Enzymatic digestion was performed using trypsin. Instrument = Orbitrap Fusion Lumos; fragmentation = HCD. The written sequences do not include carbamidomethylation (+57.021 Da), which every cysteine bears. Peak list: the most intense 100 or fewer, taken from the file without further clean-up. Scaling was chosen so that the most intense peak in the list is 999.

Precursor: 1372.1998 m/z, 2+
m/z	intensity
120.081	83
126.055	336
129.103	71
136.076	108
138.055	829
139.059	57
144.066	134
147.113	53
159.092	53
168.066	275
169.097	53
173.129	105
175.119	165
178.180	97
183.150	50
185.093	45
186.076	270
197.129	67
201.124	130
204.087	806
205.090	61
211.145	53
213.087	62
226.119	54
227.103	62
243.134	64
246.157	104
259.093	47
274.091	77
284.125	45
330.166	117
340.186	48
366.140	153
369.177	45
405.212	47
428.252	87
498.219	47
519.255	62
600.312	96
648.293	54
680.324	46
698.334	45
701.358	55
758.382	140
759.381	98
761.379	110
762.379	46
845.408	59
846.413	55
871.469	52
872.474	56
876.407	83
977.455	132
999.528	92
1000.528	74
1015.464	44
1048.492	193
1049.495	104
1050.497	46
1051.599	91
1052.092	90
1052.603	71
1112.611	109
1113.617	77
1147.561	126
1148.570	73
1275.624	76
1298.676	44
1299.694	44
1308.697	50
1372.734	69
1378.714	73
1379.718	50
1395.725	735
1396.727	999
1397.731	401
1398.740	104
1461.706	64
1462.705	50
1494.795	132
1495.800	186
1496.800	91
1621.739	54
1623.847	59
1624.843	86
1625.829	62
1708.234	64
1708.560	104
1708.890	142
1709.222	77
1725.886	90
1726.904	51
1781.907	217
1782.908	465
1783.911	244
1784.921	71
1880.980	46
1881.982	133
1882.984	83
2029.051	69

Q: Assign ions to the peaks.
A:
- y1 +R, 175.119
- y2 +A, 246.157
- y6, 600.312
- y7 +T, 701.358
- y8 +G, 758.382
- y9 +L, 871.469
- y11 +GA, 999.528
- y12 +L, 1112.611
- y14 +GE, 1298.676
- y15 +P, 1395.725
- y16 +V, 1494.795
- y17 +E, 1623.847
- y19 +GT, 1781.907
- y20 +V, 1880.980
- b2 +SI, 201.124
- b3 +E, 330.166
- y15-NH3, 1378.714
- b7-H2O, 698.334
- b8-H2O, 845.408
- a2, 173.129
- internal GPA, 226.119
- internal PGE, 284.125
- internal PAEA, 369.177
- internal GTFV, 405.212
- imm(F), 120.081
- y8 M+1, 759.381
- b8-H2O M+1, 846.413
- y9 M+1, 872.474
- y11 M+1, 1000.528
- y12 M+1, 1113.617
- y15-NH3 M+1, 1379.718
- y15 M+1, 1396.727
- y15 M+2, 1397.731
- y15 M+3, 1398.740
- y16 M+1, 1495.800
- y16 M+2, 1496.800
- y17 M+1, 1624.843

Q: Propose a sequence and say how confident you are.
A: SIELDGTFVGTEVPGELGALGTGPAEAR, very high, 99%